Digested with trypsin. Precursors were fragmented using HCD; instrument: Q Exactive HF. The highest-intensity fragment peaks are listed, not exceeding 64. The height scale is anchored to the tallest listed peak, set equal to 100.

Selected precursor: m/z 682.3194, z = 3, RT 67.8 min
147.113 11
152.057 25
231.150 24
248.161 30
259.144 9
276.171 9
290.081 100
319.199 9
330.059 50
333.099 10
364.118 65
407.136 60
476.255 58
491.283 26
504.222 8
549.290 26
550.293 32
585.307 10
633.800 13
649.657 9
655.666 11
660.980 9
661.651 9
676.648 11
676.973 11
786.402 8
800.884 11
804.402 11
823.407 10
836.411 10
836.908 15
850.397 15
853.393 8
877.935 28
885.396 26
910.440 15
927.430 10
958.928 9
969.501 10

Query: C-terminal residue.
Lysine, written K.

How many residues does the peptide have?
18 residues in total.

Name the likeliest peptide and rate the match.
1. KFAEVERPAS(ph)PM(ox)DTAATK 0.99

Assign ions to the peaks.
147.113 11 y1
152.057 25 none
231.150 24 none
248.161 30 y2
259.144 9 b2-NH3
276.171 9 b2
290.081 100 none
319.199 9 y3
330.059 50 none
333.099 10 none
364.118 65 internal-M(ox)DT
407.136 60 none
476.255 58 b4
491.283 26 y5
504.222 8 none
549.290 26 b10-H3PO4++
550.293 32 none
585.307 10 none
633.800 13 none
649.657 9 parent-H3PO4+++
655.666 11 none
660.980 9 none
661.651 9 none
676.648 11 parent-NH3+++
676.973 11 none
786.402 8 y8-CH4SO
800.884 11 y15-H3PO4++
804.402 11 none
823.407 10 none
836.411 10 y16-H3PO4++
836.908 15 y16-H3PO4++ M+1
850.397 15 y8
853.393 8 y16-CH4SO++
877.935 28 none
885.396 26 y16++
910.440 15 none
927.430 10 none
958.928 9 y17++
969.501 10 none

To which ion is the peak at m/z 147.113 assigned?
m/z 147.113 represents y1, namely the last residue (K), charge 1+.